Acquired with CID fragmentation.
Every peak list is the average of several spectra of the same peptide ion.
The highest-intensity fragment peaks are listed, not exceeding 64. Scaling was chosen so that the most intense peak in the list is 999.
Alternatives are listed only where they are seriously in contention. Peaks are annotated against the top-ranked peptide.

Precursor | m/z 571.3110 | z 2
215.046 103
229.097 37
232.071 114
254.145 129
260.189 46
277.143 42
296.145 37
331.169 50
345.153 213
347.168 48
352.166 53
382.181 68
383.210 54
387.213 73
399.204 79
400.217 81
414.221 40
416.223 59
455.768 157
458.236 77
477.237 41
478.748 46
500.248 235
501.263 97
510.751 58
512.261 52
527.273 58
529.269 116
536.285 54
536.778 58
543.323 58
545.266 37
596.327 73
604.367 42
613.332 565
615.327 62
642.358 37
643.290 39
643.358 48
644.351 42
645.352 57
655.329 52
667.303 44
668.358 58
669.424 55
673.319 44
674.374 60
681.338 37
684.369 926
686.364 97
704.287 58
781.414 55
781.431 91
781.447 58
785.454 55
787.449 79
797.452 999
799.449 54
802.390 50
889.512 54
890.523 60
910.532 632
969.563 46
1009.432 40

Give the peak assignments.
232.07 is b2, 345.15 is b3, 382.18 is y3-NH3, 399.20 is y3, 455.77 is y8++, 458.24 is b4, 500.25 is y4, 527.27 is y9-NH3++, 529.27 is b5, 613.33 is y5, 642.36 is b6, 684.37 is y6, 797.45 is y7, 910.53 is y8

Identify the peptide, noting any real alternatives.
{"AC(cam)LLALTSHR": "99%"}

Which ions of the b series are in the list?
b2, b3, b4, b5 and b6.

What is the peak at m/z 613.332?
The ion y5 accounts for m/z 613.332: the last 5 residues (LTSHR), charge 1+.